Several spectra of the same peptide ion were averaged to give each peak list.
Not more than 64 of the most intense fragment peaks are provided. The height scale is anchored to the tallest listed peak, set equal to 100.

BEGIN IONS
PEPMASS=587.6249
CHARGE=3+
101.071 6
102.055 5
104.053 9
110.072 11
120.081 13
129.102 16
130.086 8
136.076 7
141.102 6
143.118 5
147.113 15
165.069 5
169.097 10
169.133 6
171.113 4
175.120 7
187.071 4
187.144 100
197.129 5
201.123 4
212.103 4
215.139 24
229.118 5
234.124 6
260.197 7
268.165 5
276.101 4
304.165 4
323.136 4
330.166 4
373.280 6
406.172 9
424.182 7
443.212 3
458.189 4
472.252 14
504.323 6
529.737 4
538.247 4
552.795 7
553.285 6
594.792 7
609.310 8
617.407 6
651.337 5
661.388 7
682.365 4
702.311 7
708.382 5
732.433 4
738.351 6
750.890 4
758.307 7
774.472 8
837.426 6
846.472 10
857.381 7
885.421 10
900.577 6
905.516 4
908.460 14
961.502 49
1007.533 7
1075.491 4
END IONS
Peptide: EGATTLLW[Trp->Kynurenin]FEHPAER, 0.99
PTMs: oxidation to kynurenine on W8 | Formula: C79H117N21O25 | Calculated monoisotopic mass: 1759.8529 Da | Explained intensity: 19% | Bonds covered: 10 of 14 | Protein match: tRNA-modifying protein YgfZ (ygfZ, P0ADE8) | Protein positions: 146-160 | Residues whose order the peaks leave open: E1-G2, A3-T5, P12-A13
Ions assigned:
175.12	y1
304.17	y2
472.25	y4
609.31	y5
738.35	y6
885.42	y7
443.21	y7++
1075.49	y8
538.25	y8++
594.79	y9++
651.34	y10++
187.07	b2
529.74	y8-NH3++
102.06	a1
110.07	H immonium
120.08	F immonium

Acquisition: The biological material was derived from Escherichia coli. Fragmentation by HCD.